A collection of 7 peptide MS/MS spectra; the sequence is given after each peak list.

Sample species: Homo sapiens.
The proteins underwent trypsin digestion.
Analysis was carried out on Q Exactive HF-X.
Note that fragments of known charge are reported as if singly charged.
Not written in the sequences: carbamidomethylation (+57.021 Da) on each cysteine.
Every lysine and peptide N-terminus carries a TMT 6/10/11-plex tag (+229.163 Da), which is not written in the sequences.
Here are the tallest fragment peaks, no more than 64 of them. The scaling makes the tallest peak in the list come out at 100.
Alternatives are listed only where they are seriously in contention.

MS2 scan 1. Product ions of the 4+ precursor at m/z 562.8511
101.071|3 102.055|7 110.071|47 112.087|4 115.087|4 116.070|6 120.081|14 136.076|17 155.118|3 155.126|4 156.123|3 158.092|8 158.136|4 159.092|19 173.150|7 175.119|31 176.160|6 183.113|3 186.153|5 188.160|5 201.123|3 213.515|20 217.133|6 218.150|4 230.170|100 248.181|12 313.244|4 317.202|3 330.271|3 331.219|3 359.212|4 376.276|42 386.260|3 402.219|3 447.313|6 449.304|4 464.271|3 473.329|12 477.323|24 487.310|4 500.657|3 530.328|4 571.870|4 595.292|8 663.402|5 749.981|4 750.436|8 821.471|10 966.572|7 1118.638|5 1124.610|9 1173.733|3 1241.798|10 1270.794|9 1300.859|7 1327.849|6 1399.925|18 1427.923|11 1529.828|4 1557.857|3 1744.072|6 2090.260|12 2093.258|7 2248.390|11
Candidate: EGKKPTVASWTK
Probability correct: 99%
Explained intensity: 43% | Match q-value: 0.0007 | Source protein: Ras-specific guanine nucleotide-releasing factor RalGPS2 (RALGPS2, Q86X27)
Assignments:
101.071|3[unassigned] 102.055|7[E immonium] 110.071|47[unassigned] 112.087|4[unassigned] 115.087|4[unassigned] 116.070|6[unassigned] 120.081|14[unassigned] 136.076|17[unassigned] 155.118|3[unassigned] 155.126|4[unassigned] 156.123|3[unassigned] 158.092|8[unassigned] 158.136|4[unassigned] 159.092|19[W immonium] 173.150|7[unassigned] 175.119|31[unassigned] 176.160|6[unassigned] 183.113|3[unassigned] 186.153|5[unassigned] 188.160|5[unassigned] 201.123|3[unassigned] 213.515|20[unassigned] 217.133|6[unassigned] 218.150|4[unassigned] 230.170|100[tag ion] 248.181|12[unassigned] 313.244|4[unassigned] 317.202|3[unassigned] 330.271|3[unassigned] 331.219|3[a_1] 359.212|4[b_1] 376.276|42[y_1] 386.260|3[unassigned] 402.219|3[unassigned] 447.313|6[unassigned] 449.304|4[unassigned] 464.271|3[unassigned] 473.329|12[unassigned] 477.323|24[y_2] 487.310|4[unassigned] 500.657|3[unassigned] 530.328|4[unassigned] 571.870|4[unassigned] 595.292|8[unassigned] 663.402|5[y_3] 749.981|4[b_8^2] 750.436|8[y_4] 821.471|10[y_5] 966.572|7[unassigned] 1118.638|5[y_8] 1124.610|9[unassigned] 1173.733|3[unassigned] 1241.798|10[unassigned] 1270.794|9[unassigned] 1300.859|7[unassigned] 1327.849|6[unassigned] 1399.925|18[a_7] 1427.923|11[b_7] 1529.828|4[unassigned] 1557.857|3[unassigned] 1744.072|6[unassigned] 2090.260|12[unassigned] 2093.258|7[unassigned] 2248.390|11[prec]

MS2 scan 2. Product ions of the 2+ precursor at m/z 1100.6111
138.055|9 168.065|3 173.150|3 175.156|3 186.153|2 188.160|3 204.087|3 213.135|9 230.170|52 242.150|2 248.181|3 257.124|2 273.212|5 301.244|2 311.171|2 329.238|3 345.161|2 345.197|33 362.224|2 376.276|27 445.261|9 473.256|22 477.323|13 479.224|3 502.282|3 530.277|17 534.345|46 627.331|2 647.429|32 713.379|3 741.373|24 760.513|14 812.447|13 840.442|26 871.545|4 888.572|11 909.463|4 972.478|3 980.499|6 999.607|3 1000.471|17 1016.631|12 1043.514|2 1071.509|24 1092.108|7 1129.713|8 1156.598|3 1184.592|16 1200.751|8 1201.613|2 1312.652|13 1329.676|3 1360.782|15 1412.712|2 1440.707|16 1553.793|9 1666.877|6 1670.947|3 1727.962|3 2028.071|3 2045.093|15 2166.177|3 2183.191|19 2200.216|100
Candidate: DQGPNVCALQQILGTK
Probability correct: 99%
Explained intensity: 85% | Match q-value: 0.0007 | Source protein: Periostin (POSTN, Q15063)
Assignments:
138.055|9[unassigned] 168.065|3[unassigned] 173.150|3[unassigned] 175.156|3[unassigned] 186.153|2[unassigned] 188.160|3[unassigned] 204.087|3[unassigned] 213.135|9[unassigned] 230.170|52[tag ion] 242.150|2[internal LQ] 248.181|3[unassigned] 257.124|2[internal QQ] 273.212|5[unassigned] 301.244|2[unassigned] 311.171|2[internal PNV] 329.238|3[unassigned] 345.161|2[internal CAL] 345.197|33[b_1] 362.224|2[unassigned] 376.276|27[y_1] 445.261|9[a_2] 473.256|22[b_2] 477.323|13[y_2] 479.224|3[unassigned] 502.282|3[a_3] 530.277|17[b_3] 534.345|46[y_3] 627.331|2[b_4] 647.429|32[y_4] 713.379|3[a_5] 741.373|24[b_5] 760.513|14[y_5] 812.447|13[a_6] 840.442|26[b_6] 871.545|4[y_6-NH3] 888.572|11[y_6] 909.463|4[unassigned] 972.478|3[a_7] 980.499|6[unassigned] 999.607|3[y_7-NH3] 1000.471|17[b_7] 1016.631|12[y_7] 1043.514|2[a_8] 1071.509|24[b_8] 1092.108|7[prec-NH3^2] 1129.713|8[y_8] 1156.598|3[a_9] 1184.592|16[b_9] 1200.751|8[y_9] 1201.613|2[unassigned] 1312.652|13[b_10] 1329.676|3[unassigned] 1360.782|15[y_10] 1412.712|2[a_11] 1440.707|16[b_11] 1553.793|9[b_12] 1666.877|6[b_13] 1670.947|3[y_13] 1727.962|3[y_14] 2028.071|3[unassigned] 2045.093|15[unassigned] 2166.177|3[unassigned] 2183.191|19[unassigned] 2200.216|100[prec]

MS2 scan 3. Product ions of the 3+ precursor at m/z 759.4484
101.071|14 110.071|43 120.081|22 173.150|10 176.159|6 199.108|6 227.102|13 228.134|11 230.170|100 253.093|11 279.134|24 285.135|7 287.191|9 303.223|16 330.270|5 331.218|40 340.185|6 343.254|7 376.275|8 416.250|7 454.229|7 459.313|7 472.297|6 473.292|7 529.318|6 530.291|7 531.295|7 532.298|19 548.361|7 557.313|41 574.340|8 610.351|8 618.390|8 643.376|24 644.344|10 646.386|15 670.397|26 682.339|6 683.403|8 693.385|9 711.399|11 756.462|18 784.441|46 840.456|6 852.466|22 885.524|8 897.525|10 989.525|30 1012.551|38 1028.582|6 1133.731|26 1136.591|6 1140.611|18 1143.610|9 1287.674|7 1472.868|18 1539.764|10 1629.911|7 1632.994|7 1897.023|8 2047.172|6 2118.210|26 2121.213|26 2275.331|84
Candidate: LEGDLSLADKEVTAK
Probability correct: 90%
Explained intensity: 19% | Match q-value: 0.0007 | Source protein: Protein AHNAK2 (AHNAK2, Q8IVF2)
Assignments:
101.071|14[unassigned] 110.071|43[unassigned] 120.081|22[unassigned] 173.150|10[unassigned] 176.159|6[unassigned] 199.108|6[unassigned] 227.102|13[unassigned] 228.134|11[unassigned] 230.170|100[tag ion] 253.093|11[unassigned] 279.134|24[unassigned] 285.135|7[unassigned] 287.191|9[unassigned] 303.223|16[unassigned] 330.270|5[unassigned] 331.218|40[unassigned] 340.185|6[unassigned] 343.254|7[b_1] 376.275|8[y_1] 416.250|7[unassigned] 454.229|7[unassigned] 459.313|7[unassigned] 472.297|6[b_2] 473.292|7[unassigned] 529.318|6[b_3] 530.291|7[unassigned] 531.295|7[unassigned] 532.298|19[unassigned] 548.361|7[y_3] 557.313|41[unassigned] 574.340|8[unassigned] 610.351|8[unassigned] 618.390|8[unassigned] 643.376|24[unassigned] 644.344|10[b_4] 646.386|15[unassigned] 670.397|26[unassigned] 682.339|6[unassigned] 683.403|8[unassigned] 693.385|9[unassigned] 711.399|11[unassigned] 756.462|18[unassigned] 784.441|46[unassigned] 840.456|6[unassigned] 852.466|22[unassigned] 885.524|8[unassigned] 897.525|10[unassigned] 989.525|30[unassigned] 1012.551|38[unassigned] 1028.582|6[b_8] 1133.731|26[y_6] 1136.591|6[unassigned] 1140.611|18[unassigned] 1143.610|9[b_9] 1287.674|7[unassigned] 1472.868|18[unassigned] 1539.764|10[unassigned] 1629.911|7[b_11] 1632.994|7[y_11] 1897.023|8[unassigned] 2047.172|6[unassigned] 2118.210|26[unassigned] 2121.213|26[unassigned] 2275.331|84[unassigned]

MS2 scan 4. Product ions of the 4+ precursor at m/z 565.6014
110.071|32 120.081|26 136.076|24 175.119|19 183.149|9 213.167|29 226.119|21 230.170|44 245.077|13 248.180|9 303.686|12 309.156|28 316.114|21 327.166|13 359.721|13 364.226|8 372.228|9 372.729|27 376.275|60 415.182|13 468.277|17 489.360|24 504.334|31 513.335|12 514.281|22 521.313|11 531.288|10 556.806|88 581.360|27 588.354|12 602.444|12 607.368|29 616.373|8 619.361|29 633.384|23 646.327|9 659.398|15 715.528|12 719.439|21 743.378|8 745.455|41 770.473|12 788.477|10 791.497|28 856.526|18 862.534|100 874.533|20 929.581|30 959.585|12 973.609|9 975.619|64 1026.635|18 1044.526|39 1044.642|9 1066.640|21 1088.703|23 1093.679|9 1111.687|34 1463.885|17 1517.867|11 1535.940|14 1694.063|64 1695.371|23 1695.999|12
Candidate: THLPLALLPQTLLDQK
Probability correct: 99%
Explained intensity: 33% | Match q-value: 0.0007
Assignments:
110.071|32[H immonium] 120.081|26[unassigned] 136.076|24[unassigned] 175.119|19[unassigned] 183.149|9[unassigned] 213.167|29[unassigned] 226.119|21[unassigned] 230.170|44[tag ion] 245.077|13[unassigned] 248.180|9[unassigned] 303.686|12[unassigned] 309.156|28[internal PQT-H2O] 316.114|21[unassigned] 327.166|13[internal PQT] 359.721|13[unassigned] 364.226|8[unassigned] 372.228|9[unassigned] 372.729|27[unassigned] 376.275|60[y_1] 415.182|13[unassigned] 468.277|17[b_2] 489.360|24[unassigned] 504.334|31[y_2] 513.335|12[unassigned] 514.281|22[unassigned] 521.313|11[unassigned] 531.288|10[unassigned] 556.806|88[unassigned] 581.360|27[b_3] 588.354|12[unassigned] 602.444|12[unassigned] 607.368|29[unassigned] 616.373|8[unassigned] 619.361|29[y_3] 633.384|23[unassigned] 646.327|9[unassigned] 659.398|15[unassigned] 715.528|12[unassigned] 719.439|21[unassigned] 743.378|8[unassigned] 745.455|41[unassigned] 770.473|12[unassigned] 788.477|10[unassigned] 791.497|28[b_5] 856.526|18[unassigned] 862.534|100[b_6] 874.533|20[unassigned] 929.581|30[unassigned] 959.585|12[unassigned] 973.609|9[unassigned] 975.619|64[b_7] 1026.635|18[unassigned] 1044.526|39[unassigned] 1044.642|9[unassigned] 1066.640|21[unassigned] 1088.703|23[b_8] 1093.679|9[unassigned] 1111.687|34[unassigned] 1463.885|17[unassigned] 1517.867|11[unassigned] 1535.940|14[unassigned] 1694.063|64[unassigned] 1695.371|23[unassigned] 1695.999|12[unassigned]

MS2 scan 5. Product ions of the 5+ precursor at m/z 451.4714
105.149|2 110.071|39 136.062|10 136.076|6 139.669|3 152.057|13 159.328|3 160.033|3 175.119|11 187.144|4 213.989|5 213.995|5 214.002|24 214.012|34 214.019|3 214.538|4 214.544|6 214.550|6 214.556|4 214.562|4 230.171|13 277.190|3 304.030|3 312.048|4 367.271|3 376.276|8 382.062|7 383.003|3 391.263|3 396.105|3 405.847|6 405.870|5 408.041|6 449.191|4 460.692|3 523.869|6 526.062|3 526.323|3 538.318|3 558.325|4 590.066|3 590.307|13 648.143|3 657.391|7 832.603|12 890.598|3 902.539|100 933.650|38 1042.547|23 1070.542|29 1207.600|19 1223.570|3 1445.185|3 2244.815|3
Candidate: EDSQRPGAHLTVKK
Probability correct: 90%
Explained intensity: 35% | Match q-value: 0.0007
Assignments:
105.149|2[unassigned] 110.071|39[H immonium] 136.062|10[unassigned] 136.076|6[unassigned] 139.669|3[unassigned] 152.057|13[unassigned] 159.328|3[unassigned] 160.033|3[unassigned] 175.119|11[unassigned] 187.144|4[unassigned] 213.989|5[unassigned] 213.995|5[unassigned] 214.002|24[unassigned] 214.012|34[unassigned] 214.019|3[unassigned] 214.538|4[unassigned] 214.544|6[unassigned] 214.550|6[unassigned] 214.556|4[unassigned] 214.562|4[unassigned] 230.171|13[tag ion] 277.190|3[unassigned] 304.030|3[unassigned] 312.048|4[unassigned] 367.271|3[y_2^2] 376.276|8[y_1] 382.062|7[unassigned] 383.003|3[unassigned] 391.263|3[unassigned] 396.105|3[unassigned] 405.847|6[unassigned] 405.870|5[unassigned] 408.041|6[unassigned] 449.191|4[unassigned] 460.692|3[unassigned] 523.869|6[y_5^2] 526.062|3[unassigned] 526.323|3[unassigned] 538.318|3[unassigned] 558.325|4[unassigned] 590.066|3[unassigned] 590.307|13[unassigned] 648.143|3[unassigned] 657.391|7[unassigned] 832.603|12[y_3] 890.598|3[unassigned] 902.539|100[unassigned] 933.650|38[y_4] 1042.547|23[a_8] 1070.542|29[b_8] 1207.600|19[b_9] 1223.570|3[unassigned] 1445.185|3[unassigned] 2244.815|3[unassigned]

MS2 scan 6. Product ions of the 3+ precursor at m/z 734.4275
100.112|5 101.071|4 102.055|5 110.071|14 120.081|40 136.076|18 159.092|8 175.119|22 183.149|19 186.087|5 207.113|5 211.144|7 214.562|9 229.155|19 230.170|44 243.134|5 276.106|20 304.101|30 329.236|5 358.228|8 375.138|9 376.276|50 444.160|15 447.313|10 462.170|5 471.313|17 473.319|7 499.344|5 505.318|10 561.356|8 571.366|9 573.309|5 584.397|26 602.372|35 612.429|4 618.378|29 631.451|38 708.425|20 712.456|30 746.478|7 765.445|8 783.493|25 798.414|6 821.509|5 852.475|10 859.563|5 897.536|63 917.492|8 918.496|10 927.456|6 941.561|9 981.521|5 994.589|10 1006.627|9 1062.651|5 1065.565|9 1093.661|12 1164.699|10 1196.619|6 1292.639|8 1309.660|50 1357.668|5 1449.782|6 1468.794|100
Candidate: QLLQANPILESFGNAK
Probability correct: 99%
Explained intensity: 39% | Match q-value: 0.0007 | Source protein: Myosin-10 (MYH10, P35580)
Assignments:
100.112|5[unassigned] 101.071|4[Q immonium] 102.055|5[E immonium] 110.071|14[unassigned] 120.081|40[F immonium] 136.076|18[unassigned] 159.092|8[unassigned] 175.119|22[unassigned] 183.149|19[unassigned] 186.087|5[unassigned] 207.113|5[unassigned] 211.144|7[unassigned] 214.562|9[unassigned] 229.155|19[unassigned] 230.170|44[tag ion] 243.134|5[unassigned] 276.106|20[unassigned] 304.101|30[unassigned] 329.236|5[unassigned] 358.228|8[b_1] 375.138|9[unassigned] 376.276|50[y_1] 444.160|15[unassigned] 447.313|10[y_2] 462.170|5[unassigned] 471.313|17[b_2] 473.319|7[unassigned] 499.344|5[unassigned] 505.318|10[unassigned] 561.356|8[y_3] 571.366|9[unassigned] 573.309|5[unassigned] 584.397|26[b_3] 602.372|35[unassigned] 612.429|4[unassigned] 618.378|29[y_4] 631.451|38[unassigned] 708.425|20[unassigned] 712.456|30[b_4] 746.478|7[unassigned] 765.445|8[y_5] 783.493|25[b_5] 798.414|6[unassigned] 821.509|5[unassigned] 852.475|10[y_6] 859.563|5[unassigned] 897.536|63[b_6] 917.492|8[unassigned] 918.496|10[unassigned] 927.456|6[unassigned] 941.561|9[unassigned] 981.521|5[y_7] 994.589|10[b_7] 1006.627|9[unassigned] 1062.651|5[unassigned] 1065.565|9[unassigned] 1093.661|12[unassigned] 1164.699|10[unassigned] 1196.619|6[unassigned] 1292.639|8[unassigned] 1309.660|50[unassigned] 1357.668|5[unassigned] 1449.782|6[unassigned] 1468.794|100[unassigned]

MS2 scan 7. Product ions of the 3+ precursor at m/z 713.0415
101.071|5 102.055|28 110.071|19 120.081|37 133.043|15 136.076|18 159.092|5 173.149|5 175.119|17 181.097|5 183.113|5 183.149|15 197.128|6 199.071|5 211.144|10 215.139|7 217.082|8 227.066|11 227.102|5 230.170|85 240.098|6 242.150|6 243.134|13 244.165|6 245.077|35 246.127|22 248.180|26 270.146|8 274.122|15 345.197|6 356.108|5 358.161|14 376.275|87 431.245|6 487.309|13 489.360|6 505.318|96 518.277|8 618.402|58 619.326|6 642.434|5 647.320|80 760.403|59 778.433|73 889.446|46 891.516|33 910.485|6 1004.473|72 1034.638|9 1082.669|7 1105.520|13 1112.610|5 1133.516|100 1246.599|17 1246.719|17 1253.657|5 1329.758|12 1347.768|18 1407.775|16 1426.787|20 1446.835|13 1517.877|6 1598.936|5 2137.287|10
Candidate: SNSELEDEILCLEK
Probability correct: 99%
Explained intensity: 73% | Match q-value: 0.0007
Assignments:
101.071|5[unassigned] 102.055|28[E immonium] 110.071|19[unassigned] 120.081|37[unassigned] 133.043|15[C(cam) immonium] 136.076|18[unassigned] 159.092|5[unassigned] 173.149|5[unassigned] 175.119|17[unassigned] 181.097|5[unassigned] 183.113|5[unassigned] 183.149|15[unassigned] 197.128|6[unassigned] 199.071|5[internal SE-H2O] 211.144|10[unassigned] 215.139|7[internal EL-CO] 217.082|8[internal SE] 227.066|11[internal ED-H2O] 227.102|5[unassigned] 230.170|85[tag ion] 240.098|6[unassigned] 242.150|6[unassigned] 243.134|13[internal EL] 244.165|6[unassigned] 245.077|35[internal ED] 246.127|22[internal LC-CO] 248.180|26[unassigned] 270.146|8[unassigned] 274.122|15[internal LC] 345.197|6[unassigned] 356.108|5[unassigned] 358.161|14[internal LED] 376.275|87[y_1] 431.245|6[b_2] 487.309|13[y_2-H2O] 489.360|6[unassigned] 505.318|96[y_2] 518.277|8[b_3] 618.402|58[y_3] 619.326|6[a_4] 642.434|5[unassigned] 647.320|80[b_4] 760.403|59[b_5] 778.433|73[y_4] 889.446|46[b_6] 891.516|33[y_5] 910.485|6[unassigned] 1004.473|72[b_7] 1034.638|9[unassigned] 1082.669|7[unassigned] 1105.520|13[a_8] 1112.610|5[unassigned] 1133.516|100[b_8] 1246.599|17[b_9] 1246.719|17[unassigned] 1253.657|5[unassigned] 1329.758|12[unassigned] 1347.768|18[unassigned] 1407.775|16[unassigned] 1426.787|20[unassigned] 1446.835|13[unassigned] 1517.877|6[unassigned] 1598.936|5[unassigned] 2137.287|10[unassigned]